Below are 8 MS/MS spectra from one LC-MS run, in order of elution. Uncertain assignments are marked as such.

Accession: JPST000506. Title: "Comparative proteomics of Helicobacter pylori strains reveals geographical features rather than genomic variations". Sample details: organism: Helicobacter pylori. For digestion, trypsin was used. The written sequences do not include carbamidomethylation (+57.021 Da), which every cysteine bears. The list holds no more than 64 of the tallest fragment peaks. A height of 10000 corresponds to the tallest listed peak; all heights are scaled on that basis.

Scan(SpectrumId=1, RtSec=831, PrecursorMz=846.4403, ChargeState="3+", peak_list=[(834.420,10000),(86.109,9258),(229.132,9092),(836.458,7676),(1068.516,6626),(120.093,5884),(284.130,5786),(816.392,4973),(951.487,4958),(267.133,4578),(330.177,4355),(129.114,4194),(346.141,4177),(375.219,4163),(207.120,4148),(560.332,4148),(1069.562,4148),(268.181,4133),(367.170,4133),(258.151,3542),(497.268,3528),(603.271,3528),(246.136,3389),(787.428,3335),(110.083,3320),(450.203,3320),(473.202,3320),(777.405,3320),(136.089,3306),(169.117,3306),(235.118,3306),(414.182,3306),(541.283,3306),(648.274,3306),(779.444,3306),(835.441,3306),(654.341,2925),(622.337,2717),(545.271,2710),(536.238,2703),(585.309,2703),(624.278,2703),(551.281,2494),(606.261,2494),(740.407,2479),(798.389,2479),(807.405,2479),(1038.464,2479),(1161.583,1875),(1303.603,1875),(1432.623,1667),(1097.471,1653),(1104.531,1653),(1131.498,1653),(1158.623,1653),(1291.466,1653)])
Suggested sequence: unassigned

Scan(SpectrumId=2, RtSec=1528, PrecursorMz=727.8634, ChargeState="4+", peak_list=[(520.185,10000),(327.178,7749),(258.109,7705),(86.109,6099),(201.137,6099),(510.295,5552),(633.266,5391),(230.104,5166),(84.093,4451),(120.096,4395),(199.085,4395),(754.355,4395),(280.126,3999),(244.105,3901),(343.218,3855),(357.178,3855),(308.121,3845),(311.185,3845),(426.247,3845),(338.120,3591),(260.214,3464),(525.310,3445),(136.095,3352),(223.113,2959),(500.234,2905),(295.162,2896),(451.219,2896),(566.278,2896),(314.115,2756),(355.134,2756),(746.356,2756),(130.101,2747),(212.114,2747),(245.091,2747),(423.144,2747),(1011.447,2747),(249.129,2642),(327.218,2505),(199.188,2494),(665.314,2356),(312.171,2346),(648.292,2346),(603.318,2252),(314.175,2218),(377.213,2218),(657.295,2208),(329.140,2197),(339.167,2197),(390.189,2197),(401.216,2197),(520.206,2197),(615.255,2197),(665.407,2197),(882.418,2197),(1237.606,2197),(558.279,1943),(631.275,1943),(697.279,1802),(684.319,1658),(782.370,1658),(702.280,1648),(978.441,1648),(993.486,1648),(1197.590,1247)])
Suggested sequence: ENIPTQVVSAPCFDLLIEQDESYLK
Confidence: 0.90
Close rivals: none in contention
Bond coverage: 7 of 24
Marked peaks:
510.30	y4
754.36	y6
882.42	y7
1011.45	y8
1237.61	y10
357.18	b3
782.37	b7
993.49	y8-H2O
339.17	b3-H2O
665.31	b6-H2O

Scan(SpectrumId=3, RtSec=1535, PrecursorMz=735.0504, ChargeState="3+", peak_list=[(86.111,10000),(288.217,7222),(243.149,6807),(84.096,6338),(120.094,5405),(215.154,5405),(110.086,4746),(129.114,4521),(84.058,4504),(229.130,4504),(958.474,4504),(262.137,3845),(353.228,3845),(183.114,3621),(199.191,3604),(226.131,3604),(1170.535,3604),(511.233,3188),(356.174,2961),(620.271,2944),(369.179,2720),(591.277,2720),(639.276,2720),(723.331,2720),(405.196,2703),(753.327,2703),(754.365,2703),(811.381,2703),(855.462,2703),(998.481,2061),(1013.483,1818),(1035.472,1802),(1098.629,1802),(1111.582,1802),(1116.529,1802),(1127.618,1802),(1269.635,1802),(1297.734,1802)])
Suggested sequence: unknown

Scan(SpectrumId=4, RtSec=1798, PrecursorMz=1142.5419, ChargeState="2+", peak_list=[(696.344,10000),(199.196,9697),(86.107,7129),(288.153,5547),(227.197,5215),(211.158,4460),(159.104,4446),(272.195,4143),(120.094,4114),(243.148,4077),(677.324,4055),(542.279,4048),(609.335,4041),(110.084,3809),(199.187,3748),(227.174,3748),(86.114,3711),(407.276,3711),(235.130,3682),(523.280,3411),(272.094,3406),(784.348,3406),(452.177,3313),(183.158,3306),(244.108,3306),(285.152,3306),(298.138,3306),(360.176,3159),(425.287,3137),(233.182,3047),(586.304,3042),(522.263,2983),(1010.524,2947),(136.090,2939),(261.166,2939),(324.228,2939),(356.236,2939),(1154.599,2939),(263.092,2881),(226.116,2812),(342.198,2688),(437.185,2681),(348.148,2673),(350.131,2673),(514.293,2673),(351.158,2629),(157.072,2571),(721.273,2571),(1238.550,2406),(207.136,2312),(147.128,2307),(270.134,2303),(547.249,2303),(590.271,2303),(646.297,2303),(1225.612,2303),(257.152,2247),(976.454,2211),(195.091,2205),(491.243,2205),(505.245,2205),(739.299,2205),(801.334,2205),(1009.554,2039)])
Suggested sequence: LLEWLDNEM(ox)DSLISSDFLK
Confidence: 0.90
Close rivals: none in contention
Bond coverage: 6 of 18
Marked peaks:
407.28	y3
609.34	y5
696.34	y6
1009.55	y9
227.17	b2
542.28	b4
199.19	a2
514.29	a4

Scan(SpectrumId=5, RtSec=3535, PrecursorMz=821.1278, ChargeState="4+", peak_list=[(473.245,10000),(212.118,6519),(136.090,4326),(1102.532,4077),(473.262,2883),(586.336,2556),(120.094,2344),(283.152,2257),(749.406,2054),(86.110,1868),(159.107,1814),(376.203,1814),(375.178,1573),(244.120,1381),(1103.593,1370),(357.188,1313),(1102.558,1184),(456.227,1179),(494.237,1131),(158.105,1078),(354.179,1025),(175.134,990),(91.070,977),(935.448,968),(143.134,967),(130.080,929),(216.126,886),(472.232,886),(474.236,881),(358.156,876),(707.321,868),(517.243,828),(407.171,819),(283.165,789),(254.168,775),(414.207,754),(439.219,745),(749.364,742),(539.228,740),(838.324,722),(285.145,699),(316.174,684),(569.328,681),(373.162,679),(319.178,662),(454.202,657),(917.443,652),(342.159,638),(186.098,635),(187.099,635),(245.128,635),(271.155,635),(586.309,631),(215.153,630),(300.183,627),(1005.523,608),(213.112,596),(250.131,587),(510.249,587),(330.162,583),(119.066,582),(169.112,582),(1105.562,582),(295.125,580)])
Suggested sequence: none found
Part of the spectrum fits: GLGWEYMGEWNGLFPNYYPANAYLPGGSR (4+, m/z 820.63): y3 319.18, b4 414.21, y5 473.25, y6 586.34, y10 1005.52, y11 1102.56

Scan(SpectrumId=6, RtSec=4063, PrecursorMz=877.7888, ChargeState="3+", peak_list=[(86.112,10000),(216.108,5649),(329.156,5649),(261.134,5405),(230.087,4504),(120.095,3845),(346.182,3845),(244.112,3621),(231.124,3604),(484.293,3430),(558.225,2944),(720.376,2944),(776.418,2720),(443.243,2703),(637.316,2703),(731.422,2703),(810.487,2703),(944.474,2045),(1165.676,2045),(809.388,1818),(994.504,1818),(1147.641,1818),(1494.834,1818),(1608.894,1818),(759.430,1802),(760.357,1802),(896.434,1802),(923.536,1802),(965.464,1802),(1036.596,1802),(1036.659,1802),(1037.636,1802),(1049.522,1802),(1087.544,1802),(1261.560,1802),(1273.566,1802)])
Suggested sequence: NDVALM(ox)ISYGGESLELLNLVSHLK
Confidence: 0.90
Close rivals: none in contention
Bond coverage: 9 of 23
Protein: KpsF/GutQ family sugar-phosphate isomerase (F7218_07120, A0A7K1P1P6)
Position in protein: 97-120
Protein's organism: Helicobacter pylori
Marked peaks:
484.29	y4
810.49	y7
923.54	y8
1036.66	y9
1165.68	y10
1494.83	y13
776.42	y14^2+
1608.89	y15
329.16	b3
1147.64	y10-H2O
443.24	int(SLEL)

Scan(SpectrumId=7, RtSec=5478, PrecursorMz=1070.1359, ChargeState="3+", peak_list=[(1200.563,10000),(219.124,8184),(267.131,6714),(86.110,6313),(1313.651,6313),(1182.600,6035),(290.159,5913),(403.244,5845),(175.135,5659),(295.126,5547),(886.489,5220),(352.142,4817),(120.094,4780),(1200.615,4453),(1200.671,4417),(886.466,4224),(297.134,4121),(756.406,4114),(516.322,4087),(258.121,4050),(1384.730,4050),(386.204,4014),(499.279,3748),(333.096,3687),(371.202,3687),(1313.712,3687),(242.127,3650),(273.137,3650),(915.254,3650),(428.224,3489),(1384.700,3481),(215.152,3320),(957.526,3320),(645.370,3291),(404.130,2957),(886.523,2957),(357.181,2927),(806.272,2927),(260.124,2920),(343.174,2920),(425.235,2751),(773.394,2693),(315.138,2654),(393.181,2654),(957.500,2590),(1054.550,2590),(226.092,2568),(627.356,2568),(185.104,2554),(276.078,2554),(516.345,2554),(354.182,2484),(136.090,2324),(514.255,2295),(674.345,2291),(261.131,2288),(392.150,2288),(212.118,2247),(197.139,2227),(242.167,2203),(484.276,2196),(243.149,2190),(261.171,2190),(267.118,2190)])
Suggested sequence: YMGACDGCMSATTGTLFAIENALQELLDR
Confidence: 0.90
Close rivals: none in contention
Bond coverage: 12 of 28
Marked peaks:
403.24	y3
516.32	y4
645.37	y5
773.39	y6
886.49	y7
957.53	y8
1200.62	y10
1313.71	y11
1384.73	y12
1313.65	y24^2+
352.14	b3
915.25	b8
386.20	y3-NH3
499.28	y4-NH3
627.36	y5-H2O
756.41	y6-NH3
1054.55	y9-NH3
1182.60	y10-H2O
267.12	a2
260.12	int(SAT)
357.18	int(IEN)
484.28	int(LQEL)

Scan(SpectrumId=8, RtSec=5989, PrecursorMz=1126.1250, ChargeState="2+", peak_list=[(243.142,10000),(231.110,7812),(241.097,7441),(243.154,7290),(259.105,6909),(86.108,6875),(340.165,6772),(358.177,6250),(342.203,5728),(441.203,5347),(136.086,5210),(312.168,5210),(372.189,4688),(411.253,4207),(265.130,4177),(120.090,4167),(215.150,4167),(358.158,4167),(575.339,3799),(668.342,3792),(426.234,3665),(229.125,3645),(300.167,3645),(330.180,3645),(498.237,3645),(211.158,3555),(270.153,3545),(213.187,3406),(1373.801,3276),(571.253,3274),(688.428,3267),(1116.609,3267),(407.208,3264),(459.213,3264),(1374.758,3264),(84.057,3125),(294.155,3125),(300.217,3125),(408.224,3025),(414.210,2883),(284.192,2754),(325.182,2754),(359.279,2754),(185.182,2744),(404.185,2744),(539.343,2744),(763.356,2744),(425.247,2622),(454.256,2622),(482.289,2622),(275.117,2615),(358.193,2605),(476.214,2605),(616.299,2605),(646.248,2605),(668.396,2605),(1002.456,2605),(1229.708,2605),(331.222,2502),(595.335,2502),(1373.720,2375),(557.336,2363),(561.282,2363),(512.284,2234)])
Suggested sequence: unknown